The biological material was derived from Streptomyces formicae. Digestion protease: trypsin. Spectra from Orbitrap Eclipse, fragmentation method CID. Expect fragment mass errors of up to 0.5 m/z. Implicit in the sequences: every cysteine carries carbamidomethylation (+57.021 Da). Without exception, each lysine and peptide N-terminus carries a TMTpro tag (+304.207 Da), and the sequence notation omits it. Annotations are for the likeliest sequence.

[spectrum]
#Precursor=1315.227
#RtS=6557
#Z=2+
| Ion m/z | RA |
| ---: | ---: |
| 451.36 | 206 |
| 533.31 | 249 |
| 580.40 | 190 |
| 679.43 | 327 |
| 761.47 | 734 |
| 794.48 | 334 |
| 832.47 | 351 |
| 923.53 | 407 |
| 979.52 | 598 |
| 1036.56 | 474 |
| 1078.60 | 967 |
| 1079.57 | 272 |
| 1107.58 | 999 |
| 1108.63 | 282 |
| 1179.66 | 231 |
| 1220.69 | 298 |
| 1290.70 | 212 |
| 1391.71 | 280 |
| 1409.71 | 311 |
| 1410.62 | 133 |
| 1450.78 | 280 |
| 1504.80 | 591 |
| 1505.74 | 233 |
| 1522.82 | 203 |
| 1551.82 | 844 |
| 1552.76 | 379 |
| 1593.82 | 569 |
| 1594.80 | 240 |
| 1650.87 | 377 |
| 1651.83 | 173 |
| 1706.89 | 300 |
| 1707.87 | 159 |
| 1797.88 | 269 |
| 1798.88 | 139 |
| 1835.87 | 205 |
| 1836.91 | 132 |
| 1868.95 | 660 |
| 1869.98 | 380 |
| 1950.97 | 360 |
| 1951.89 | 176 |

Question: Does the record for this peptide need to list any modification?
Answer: No, none.

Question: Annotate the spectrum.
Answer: 451.36 -> y1, 580.40 -> y2, 679.43 -> y3, 794.48 -> y4, 923.53 -> y5, 1036.56 -> y6, 1107.58 -> y7, 1220.69 -> y8, 1450.78 -> y10, 1551.82 -> y11, 1650.87 -> y12, 1797.88 -> y13, 1868.95 -> y14, 533.31 -> b2, 761.47 -> b4, 832.47 -> b5, 979.52 -> b6, 1078.60 -> b7, 1179.66 -> b8, 1409.71 -> b10, 1522.82 -> b11, 1593.82 -> b12, 1706.89 -> b13, 1835.87 -> b14, 1950.97 -> b15, 1290.70 -> b9-H2O, 1391.71 -> b10-H2O, 1504.80 -> b11-H2O, 1079.57 -> b7 isotope, 1108.63 -> y7 isotope, 1410.62 -> b10 isotope, 1505.74 -> b11-H2O isotope, 1552.76 -> y11 isotope, 1594.80 -> b12 isotope, 1651.83 -> y12 isotope, 1707.87 -> b13 isotope, 1798.88 -> y13 isotope, 1836.91 -> b14 isotope, 1869.98 -> y14 isotope, 1951.89 -> b15 isotope

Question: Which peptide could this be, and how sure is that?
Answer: LDLDAFVTETIALEDVEK
Est. probability: 99%

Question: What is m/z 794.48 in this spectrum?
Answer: The signal at m/z 794.48 is annotated y4: the last 4 residues (DVEK), charge 1+.

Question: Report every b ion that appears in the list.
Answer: b2, b4, b5, b6, b7, b8, b10, b11, b12, b13, b14 and b15.

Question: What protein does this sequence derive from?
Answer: Formaldehyde dehydrogenase MscR, NAD/mycothiol-dependent / S-nitrosomycothiol reductase MscR (KY5_7790, A0A291QMM6), residues 327 to 344.